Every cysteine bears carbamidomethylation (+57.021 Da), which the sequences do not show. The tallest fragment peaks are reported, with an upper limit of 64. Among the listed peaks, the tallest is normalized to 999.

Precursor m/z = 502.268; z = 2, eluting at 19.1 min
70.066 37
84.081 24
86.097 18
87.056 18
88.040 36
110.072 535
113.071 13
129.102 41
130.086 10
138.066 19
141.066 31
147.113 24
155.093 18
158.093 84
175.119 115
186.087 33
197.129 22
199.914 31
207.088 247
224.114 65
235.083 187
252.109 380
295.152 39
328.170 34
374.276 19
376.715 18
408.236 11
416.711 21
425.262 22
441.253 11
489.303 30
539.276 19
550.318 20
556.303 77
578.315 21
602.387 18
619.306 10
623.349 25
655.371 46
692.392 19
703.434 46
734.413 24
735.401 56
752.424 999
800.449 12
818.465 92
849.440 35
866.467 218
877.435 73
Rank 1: HNPVMLHR, probability 0.99
Monoisotopic mass: 1002.5182 Da; Backbone bonds with an ion: 6 of 7; Protein match: Threonine--tRNA ligase (thrS, A0A0B7GZ01); Protein positions: 449-456; Measured neutral mass: 1002.521 Da; Order not fixed by the main ion series: L6-H7
Fragment annotation: 70.066 (immonium P); 86.097 (immonium L/I); 87.056 (immonium N); 110.072 (immonium H); 158.093 (y1-NH3); 175.119 (y1); 197.129 (int(PV)); 224.114 (a2); 235.083 (b2-NH3); 252.109 (b2); 295.152 (y2-NH3); 328.170 (int(PVM)); 376.715 (y6²⁺); 408.236 (y3-NH3); 425.262 (y3); 441.253 (int(PVML)); 539.276 (y4-NH3); 556.303 (y4); 578.315 (int(PVMLH)); 655.371 (y5); 735.401 (y6-NH3); 752.424 (y6); 849.440 (y7-NH3); 866.467 (y7)

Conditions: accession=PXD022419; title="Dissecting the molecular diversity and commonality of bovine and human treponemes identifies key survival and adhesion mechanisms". The sample: organism: Treponema phagedenis; material: cell pellet. Enzyme: trypsin. Instrument of acquisition: Q Exactive.